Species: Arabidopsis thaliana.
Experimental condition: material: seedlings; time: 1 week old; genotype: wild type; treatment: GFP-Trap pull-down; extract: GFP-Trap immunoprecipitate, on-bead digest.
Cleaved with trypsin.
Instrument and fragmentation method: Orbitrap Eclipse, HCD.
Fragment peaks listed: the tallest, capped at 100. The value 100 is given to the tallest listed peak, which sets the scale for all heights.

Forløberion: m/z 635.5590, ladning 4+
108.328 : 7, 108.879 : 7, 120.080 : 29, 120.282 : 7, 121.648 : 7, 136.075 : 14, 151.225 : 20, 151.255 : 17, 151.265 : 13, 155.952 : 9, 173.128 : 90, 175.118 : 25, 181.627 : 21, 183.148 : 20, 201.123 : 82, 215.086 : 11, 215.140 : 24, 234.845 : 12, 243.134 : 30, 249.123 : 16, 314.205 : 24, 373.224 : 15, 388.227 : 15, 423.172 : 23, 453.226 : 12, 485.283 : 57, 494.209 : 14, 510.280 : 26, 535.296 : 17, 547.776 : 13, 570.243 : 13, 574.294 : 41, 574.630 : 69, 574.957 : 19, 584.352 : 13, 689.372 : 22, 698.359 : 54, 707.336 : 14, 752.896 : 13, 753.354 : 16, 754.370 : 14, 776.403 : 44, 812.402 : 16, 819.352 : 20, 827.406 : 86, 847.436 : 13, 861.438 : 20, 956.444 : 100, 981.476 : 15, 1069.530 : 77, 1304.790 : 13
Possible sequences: {"FEDQEGLPPIMTSLEVQDHPTR": 0.90}
Modifications: none
Chemical formula: C110H171N29O38S
Calculated mass: 2538.2061 Da
Error: +0.3 ppm
Intensity explained: 23%
Cleavages seen: 9 of 21
Precursor neutral mass: 2538.207 Da
Order not shown by the fragments: F1-L7, P9-I10, M11-S13, E15-V16, Q17-D18, P20-T21
Peak assignments:
- y1, 175.118
- y3, 373.224
- y4, 510.280
- y6, 753.354
- y8, 981.476
- y9++, 547.776
- y12++, 707.336
- y14++, 812.402
- y15+++, 574.294
- b7, 819.352
- a2, 249.123
- imm(F), 120.080
- y15+++ iso1, 574.630